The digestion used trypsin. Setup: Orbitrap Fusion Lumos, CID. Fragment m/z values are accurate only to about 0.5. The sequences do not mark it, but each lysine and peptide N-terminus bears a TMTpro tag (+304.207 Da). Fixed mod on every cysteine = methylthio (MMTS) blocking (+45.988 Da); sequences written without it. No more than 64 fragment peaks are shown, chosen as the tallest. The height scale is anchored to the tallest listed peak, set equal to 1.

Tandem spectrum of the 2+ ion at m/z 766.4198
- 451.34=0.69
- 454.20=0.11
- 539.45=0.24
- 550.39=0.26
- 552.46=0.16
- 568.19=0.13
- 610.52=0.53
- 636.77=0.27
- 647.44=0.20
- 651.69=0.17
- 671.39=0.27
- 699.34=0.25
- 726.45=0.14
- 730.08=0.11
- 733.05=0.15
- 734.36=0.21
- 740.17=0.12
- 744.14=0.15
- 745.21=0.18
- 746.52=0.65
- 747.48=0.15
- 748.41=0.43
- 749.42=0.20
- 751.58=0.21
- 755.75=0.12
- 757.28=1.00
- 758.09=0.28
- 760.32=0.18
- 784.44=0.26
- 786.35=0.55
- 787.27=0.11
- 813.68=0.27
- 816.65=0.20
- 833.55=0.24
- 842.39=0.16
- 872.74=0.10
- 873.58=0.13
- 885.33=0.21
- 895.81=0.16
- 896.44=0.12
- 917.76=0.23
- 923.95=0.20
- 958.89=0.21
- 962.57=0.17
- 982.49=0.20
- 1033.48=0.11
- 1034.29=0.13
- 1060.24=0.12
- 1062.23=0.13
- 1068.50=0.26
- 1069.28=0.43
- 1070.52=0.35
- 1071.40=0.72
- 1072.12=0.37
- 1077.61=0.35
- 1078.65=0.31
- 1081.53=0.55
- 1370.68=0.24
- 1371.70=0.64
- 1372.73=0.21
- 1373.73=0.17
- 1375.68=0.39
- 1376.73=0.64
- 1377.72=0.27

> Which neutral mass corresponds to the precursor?
Computed: 1530.825 Da. Method: (m/z − 1.00728) × 2.

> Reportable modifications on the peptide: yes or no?
Negative.

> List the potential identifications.
CNMSPVVK
Confidence: 0.98

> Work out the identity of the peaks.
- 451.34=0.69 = y1
- 454.20=0.11 = b1
- 539.45=0.24 = none
- 550.39=0.26 = y2
- 552.46=0.16 = none
- 568.19=0.13 = b2
- 610.52=0.53 = none
- 636.77=0.27 = none
- 647.44=0.20 = none
- 651.69=0.17 = none
- 671.39=0.27 = a3
- 699.34=0.25 = b3
- 726.45=0.14 = none
- 730.08=0.11 = none
- 733.05=0.15 = none
- 734.36=0.21 = none
- 740.17=0.12 = none
- 744.14=0.15 = none
- 745.21=0.18 = none
- 746.52=0.65 = y4
- 747.48=0.15 = y4 isotope
- 748.41=0.43 = none
- 749.42=0.20 = none
- 751.58=0.21 = none
- 755.75=0.12 = none
- 757.28=1.00 = p-H2O^2
- 758.09=0.28 = none
- 760.32=0.18 = none
- 784.44=0.26 = none
- 786.35=0.55 = b4
- 787.27=0.11 = b4 isotope
- 813.68=0.27 = none
- 816.65=0.20 = none
- 833.55=0.24 = y5
- 842.39=0.16 = none
- 872.74=0.10 = none
- 873.58=0.13 = none
- 885.33=0.21 = none
- 895.81=0.16 = none
- 896.44=0.12 = none
- 917.76=0.23 = none
- 923.95=0.20 = none
- 958.89=0.21 = none
- 962.57=0.17 = none
- 982.49=0.20 = b6
- 1033.48=0.11 = none
- 1034.29=0.13 = none
- 1060.24=0.12 = none
- 1062.23=0.13 = none
- 1068.50=0.26 = none
- 1069.28=0.43 = none
- 1070.52=0.35 = none
- 1071.40=0.72 = none
- 1072.12=0.37 = none
- 1077.61=0.35 = none
- 1078.65=0.31 = y7
- 1081.53=0.55 = b7
- 1370.68=0.24 = none
- 1371.70=0.64 = none
- 1372.73=0.21 = none
- 1373.73=0.17 = none
- 1375.68=0.39 = none
- 1376.73=0.64 = none
- 1377.72=0.27 = none